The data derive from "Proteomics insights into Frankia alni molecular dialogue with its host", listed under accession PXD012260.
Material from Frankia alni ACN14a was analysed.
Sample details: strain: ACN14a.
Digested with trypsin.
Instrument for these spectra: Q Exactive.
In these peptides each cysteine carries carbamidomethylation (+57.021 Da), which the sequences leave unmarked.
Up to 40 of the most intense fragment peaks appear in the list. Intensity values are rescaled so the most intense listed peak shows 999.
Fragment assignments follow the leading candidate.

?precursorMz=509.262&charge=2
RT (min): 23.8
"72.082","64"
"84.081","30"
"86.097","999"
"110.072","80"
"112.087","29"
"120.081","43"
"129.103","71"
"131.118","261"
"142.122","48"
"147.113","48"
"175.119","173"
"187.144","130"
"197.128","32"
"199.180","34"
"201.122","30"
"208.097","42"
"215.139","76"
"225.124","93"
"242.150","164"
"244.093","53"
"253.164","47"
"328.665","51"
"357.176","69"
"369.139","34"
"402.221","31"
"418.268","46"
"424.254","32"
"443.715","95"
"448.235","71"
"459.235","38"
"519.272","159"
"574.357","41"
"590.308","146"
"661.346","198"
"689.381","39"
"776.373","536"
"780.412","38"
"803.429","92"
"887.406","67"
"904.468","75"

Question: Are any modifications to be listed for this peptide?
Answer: None to report.

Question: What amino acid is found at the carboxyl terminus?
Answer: Arginine, R.

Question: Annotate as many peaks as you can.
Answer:
y1+ 175.119
y4+ 448.235
y5+ 519.272
y6+ 590.308
y7+ 661.346
y8+ 776.373
b2+ 242.150
b3+ 357.176
y9-NH3+ 887.406
y9-H2O++ 443.715
b2-NH3+ 225.124
internal QD 244.093
imm L/I 86.097
imm R-NH3 112.087

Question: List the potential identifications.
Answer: LQDAAAAMAR
Match confidence: 99%